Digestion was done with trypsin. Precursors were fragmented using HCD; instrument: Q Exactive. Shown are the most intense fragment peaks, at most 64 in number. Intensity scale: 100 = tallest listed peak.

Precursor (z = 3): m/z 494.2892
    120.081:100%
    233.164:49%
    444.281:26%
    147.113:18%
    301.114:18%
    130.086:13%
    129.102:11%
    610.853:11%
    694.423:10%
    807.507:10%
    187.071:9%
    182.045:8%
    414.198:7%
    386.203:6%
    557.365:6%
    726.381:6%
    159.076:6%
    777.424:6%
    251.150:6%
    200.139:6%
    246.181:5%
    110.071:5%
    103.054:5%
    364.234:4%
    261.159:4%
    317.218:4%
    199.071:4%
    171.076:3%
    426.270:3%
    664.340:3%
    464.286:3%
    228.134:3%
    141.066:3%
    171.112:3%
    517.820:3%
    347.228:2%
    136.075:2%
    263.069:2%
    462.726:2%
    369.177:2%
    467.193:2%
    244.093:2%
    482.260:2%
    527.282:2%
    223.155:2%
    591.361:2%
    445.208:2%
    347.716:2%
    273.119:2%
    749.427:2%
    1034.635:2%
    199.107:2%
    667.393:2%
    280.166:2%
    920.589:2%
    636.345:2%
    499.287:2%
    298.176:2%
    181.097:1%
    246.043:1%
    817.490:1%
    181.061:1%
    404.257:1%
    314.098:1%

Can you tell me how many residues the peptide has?
Length: 13 residues.

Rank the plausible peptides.
FIGENIIHLPTVK
Confidence in the match: 99%

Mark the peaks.
110.07	H immonium
120.08	F immonium
129.10	y1-H2O+
130.09	y1-NH3+
147.11	y1+
159.08	GE-CO internal
171.11	IG internal
181.10	PT-H2O internal
187.07	GE internal
199.11	PT internal
200.14	NI-CO internal
223.16	IH-CO internal
228.13	NI internal
233.16	a2+
244.09	EN internal
246.18	y2+
251.15	IH internal
261.16	b2+
280.17	PTV-H2O internal
298.18	PTV internal
301.11	GEN internal
347.23	y3+
347.72	y6++
364.23	IIH internal
404.26	y7++
414.20	IGEN internal
426.27	y4-H2O+
444.28	y4+
517.82	y9++
557.37	y5+
610.85	y11++
667.39	y12++
694.42	y6+
807.51	y7+
920.59	y8+
1034.64	y9+

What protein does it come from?
Iron-sulfur cluster-binding protein (Cthe_1269, A3DEX2, Acetivibrio thermocellus), residues 149 to 161.

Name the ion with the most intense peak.
The signal at m/z 120.081 is annotated F immonium: the immonium ion of phenylalanine.

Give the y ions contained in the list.
y1, y2, y3, y4, y5, y6, y7, y8, y9, y11 and y12.

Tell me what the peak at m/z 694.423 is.
Identity of m/z 694.423: y6+ - the last 6 residues (HLPTVK), charge 1+.